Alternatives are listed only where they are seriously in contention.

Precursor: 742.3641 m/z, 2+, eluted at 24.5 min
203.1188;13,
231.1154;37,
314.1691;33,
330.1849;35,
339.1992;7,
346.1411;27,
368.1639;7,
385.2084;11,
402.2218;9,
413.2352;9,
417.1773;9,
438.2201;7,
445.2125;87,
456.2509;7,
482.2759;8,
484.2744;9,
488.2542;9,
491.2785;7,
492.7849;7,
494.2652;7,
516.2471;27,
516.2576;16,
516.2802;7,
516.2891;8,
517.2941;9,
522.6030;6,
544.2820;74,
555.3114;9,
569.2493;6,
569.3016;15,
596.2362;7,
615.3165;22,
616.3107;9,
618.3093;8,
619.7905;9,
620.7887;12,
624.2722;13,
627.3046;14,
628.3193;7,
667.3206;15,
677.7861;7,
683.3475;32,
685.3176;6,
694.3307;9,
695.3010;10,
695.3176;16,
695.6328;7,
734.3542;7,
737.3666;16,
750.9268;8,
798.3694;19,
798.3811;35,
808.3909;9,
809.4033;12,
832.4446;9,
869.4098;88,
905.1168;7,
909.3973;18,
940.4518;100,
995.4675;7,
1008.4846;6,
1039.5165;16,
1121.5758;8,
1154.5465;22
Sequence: VMVDVAADNSHVLN
Confidence: confident, 99%
Mods: none
Chemical formula: C62H102N18O22S
Share of listed intensity explained: 62%
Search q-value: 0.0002
Source protein: Protein disulfide-isomerase A2 (Pdia2, D3Z6P0)
Location: 314-327
Taxon: Mus musculus
Order not shown by the fragments: V1-M2, H11-V12, L13-N14
Peak assignments: a2 203.1188, b2 231.1154, int(VDV) 314.1691, b3 330.1849, int(MVD) 346.1411, int(VDVA) 385.2084, b4 445.2125, y4 482.2759, b5 544.2820, y5 569.3016, b6 615.3165, y12-18(2+) 618.3093, b12(2+) 619.7905, y12(2+) 627.3046, b13-18(2+) 667.3206, y6 683.3475, y7 798.3694, y8 869.4098, y9 940.4518, y10 1039.5165, y11 1154.5465

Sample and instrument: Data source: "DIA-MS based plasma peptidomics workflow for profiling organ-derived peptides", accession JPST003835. organism=Mus musculus. Recorded for this sample: material: pancreas; extract: endogenous peptide extract. The peptides were not produced by a protease digestion step. Instrument = timsTOF HT.